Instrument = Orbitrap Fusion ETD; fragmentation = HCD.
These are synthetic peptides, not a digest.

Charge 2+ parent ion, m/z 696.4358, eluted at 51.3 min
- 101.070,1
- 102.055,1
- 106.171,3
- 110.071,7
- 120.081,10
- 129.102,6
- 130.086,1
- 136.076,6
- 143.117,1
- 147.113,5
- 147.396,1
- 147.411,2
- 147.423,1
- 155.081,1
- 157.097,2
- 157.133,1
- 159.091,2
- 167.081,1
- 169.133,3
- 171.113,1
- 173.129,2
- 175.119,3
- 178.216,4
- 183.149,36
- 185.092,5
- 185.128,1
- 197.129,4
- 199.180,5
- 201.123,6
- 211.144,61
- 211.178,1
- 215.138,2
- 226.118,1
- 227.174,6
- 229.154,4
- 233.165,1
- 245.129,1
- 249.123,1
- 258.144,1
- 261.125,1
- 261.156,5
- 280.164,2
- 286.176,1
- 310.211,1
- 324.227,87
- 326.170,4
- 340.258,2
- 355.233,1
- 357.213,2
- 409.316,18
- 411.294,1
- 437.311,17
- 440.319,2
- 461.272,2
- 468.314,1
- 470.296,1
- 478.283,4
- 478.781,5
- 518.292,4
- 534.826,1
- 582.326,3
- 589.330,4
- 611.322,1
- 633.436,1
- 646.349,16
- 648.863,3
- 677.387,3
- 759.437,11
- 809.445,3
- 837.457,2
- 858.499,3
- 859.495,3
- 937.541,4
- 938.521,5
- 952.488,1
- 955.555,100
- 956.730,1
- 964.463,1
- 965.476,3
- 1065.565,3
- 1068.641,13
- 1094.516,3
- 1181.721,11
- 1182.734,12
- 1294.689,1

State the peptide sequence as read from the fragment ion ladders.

The precursor ion at m/z 696.4358 carries charge 2+, so its neutral mass is 1390.857 Da.

From the C-terminus, the y series, with water plus one proton (19.018) as its origin:
y1 147.113: +128.095 = K
y2 261.156: +114.043 = N
y4 461.272: +200.116 = a gap consistent with L/I + S, or T + V
y5 518.292: +57.020 = G
y6 589.330: +71.038 = A
y7 646.349: +57.019 = G
y8 759.437: +113.088 = L/I
y9 858.499: +99.062 = V
y10 955.555: +97.056 = P
y11 1068.641: +113.086 = L/I
y12 1181.721: +113.080 = L/I
Remaining mass between the last y ion and MH+: 210.14 = a gap consistent with L/I + P

b-ion series, N-terminus onward, starting at 1.007 (a proton):
b2 211.144: +210.137 = a gap consistent with L/I + P
b3 324.227: +113.083 = L/I
b4 437.311: +113.084 = L/I
b6 633.436: +196.125 = a gap consistent with P + V

Partial sequence: <gap 210.137>LLPVLGAG<gap 200.116>NK. Each L may be isoleucine.

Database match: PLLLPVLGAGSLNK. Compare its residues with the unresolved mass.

- PL: calculated 210.137, observed 210.137
- SL: calculated 200.116, observed 200.116
Total: 1390.855 Da calculated, 1390.857 Da from the precursor.

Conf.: very strong
Annotation: 129.102 = y1-18, 130.086 = y1-17, 143.117 = internal LG-28, 147.113 = y1, 169.133 = internal PV-28, 171.113 = internal LG, 173.129 = internal SL-28, 183.149 = a2, 197.129 = internal PV, 199.180 = internal LL-28, 201.123 = internal SL, 211.144 = b2, 227.174 = internal LL, 258.144 = internal GSL, 261.156 = y2, 310.211 = internal LPV, 324.227 = b3, 340.258 = internal LLL, 357.213 = y3-17, 409.316 = a4, 437.311 = b4, 461.272 = y4, 478.283 = y10^2+, 478.781 = y10^2+ isotope, 518.292 = y5, 534.826 = y11^2+, 589.330 = y6, 633.436 = b6, 646.349 = y7, 759.437 = y8, 858.499 = y9, 859.495 = y9 isotope, 937.541 = y10-18, 938.521 = y10-17, 955.555 = y10, 1068.641 = y11, 1181.721 = y12, 1182.734 = y12 isotope